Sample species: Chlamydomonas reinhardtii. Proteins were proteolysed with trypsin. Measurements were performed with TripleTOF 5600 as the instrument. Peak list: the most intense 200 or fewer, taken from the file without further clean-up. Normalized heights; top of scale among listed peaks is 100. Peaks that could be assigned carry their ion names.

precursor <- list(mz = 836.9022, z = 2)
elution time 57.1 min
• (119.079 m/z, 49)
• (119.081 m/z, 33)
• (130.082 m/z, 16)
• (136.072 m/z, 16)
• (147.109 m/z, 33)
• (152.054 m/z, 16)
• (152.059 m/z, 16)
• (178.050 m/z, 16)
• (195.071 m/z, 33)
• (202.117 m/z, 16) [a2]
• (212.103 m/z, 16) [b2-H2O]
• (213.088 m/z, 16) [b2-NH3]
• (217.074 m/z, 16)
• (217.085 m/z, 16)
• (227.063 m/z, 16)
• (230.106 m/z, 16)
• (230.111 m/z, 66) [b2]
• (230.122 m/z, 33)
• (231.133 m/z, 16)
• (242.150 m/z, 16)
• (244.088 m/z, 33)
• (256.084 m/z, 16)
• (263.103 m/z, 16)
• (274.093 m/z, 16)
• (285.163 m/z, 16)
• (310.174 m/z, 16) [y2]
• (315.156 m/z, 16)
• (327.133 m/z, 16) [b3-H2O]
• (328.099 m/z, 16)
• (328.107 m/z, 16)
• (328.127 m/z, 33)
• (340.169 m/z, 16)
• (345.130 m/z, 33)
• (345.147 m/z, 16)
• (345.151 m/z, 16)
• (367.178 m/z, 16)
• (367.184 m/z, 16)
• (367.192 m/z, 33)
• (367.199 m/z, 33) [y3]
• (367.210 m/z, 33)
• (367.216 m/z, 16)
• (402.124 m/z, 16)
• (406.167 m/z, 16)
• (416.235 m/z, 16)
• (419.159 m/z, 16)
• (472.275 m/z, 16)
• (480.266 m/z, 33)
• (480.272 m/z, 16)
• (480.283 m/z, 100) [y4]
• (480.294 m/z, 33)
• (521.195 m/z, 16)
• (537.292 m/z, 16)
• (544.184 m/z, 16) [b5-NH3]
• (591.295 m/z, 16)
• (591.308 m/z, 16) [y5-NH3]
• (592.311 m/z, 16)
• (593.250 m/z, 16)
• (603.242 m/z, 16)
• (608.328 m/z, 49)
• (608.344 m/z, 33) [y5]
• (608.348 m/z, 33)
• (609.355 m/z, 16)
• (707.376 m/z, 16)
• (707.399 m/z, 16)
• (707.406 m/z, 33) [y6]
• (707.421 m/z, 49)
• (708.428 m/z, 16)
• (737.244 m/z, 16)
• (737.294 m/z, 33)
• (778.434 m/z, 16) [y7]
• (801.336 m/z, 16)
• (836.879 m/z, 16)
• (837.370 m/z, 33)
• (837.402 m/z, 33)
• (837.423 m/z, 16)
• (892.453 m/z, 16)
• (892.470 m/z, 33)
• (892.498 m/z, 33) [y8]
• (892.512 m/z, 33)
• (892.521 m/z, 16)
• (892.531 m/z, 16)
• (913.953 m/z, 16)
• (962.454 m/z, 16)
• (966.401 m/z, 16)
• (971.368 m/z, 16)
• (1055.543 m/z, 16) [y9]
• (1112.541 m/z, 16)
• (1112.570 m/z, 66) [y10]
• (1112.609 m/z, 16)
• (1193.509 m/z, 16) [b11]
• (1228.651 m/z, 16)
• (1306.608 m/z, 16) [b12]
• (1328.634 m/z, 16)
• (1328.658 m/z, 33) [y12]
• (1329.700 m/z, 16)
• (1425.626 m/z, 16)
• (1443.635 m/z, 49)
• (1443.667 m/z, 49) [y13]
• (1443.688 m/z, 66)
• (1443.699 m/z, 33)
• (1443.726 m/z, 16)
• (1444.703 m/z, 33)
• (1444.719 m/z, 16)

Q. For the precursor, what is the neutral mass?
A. 1671.790 Da; that is (m/z − 1.00728) times 2.

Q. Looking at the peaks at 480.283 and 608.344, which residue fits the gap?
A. The gap amounts to 128.061; the matching residue is glutamine (Q) at residue mass 128.059.

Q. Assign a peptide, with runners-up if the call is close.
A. TQDTDGYNAVQIGYK (almost certain, 99%)

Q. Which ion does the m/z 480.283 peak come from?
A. mz=480.283; ion=y4; description=the last 4 residues (IGYK), charge 1+

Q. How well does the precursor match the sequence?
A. The deviation from the calculated m/z of 836.8943 is +9.5 ppm.

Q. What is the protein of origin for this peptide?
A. Large ribosomal subunit protein uL3c (CHLRE_48g761197v5, A8JE35), residues 82 to 96.

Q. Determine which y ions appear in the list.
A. y2, y3, y4, y5, y6, y7, y8, y9, y10, y12 and y13.